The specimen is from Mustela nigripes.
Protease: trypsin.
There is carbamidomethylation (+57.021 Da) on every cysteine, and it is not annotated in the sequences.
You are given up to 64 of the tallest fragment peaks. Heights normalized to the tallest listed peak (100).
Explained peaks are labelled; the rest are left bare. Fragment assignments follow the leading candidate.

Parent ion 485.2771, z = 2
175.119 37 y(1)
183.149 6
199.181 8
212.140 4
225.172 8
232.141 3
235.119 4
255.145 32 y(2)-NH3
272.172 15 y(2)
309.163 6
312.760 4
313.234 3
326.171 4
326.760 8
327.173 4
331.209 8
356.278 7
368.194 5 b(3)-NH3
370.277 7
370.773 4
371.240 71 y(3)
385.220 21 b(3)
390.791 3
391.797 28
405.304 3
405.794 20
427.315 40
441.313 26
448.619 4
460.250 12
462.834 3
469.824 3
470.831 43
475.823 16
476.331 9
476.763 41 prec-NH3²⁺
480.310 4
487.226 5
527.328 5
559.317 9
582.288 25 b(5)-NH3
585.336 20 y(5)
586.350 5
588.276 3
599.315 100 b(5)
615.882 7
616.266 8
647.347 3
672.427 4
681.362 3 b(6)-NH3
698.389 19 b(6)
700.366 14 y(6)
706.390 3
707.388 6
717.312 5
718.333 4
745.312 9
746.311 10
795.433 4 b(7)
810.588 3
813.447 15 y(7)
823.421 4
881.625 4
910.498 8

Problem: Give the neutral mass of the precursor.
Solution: M = (m/z − 1.00728) × 2 = 968.540 Da.

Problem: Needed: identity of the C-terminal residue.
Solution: Arginine, i.e. R.

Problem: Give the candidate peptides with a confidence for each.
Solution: RIDVDVPR
ID confidence: 99%
Not ruled out: none close
Probable second peptide in the scan: RSENEEFVEVGR [z=3] - 232.141 [y(2)] | 331.209 [y(3)] | 460.250 [y(4)] | 487.226 [b(4)] | 559.317 [y(5)] | 616.266 [b(5)] | 706.390 [y(6)] | 745.312 [b(6)]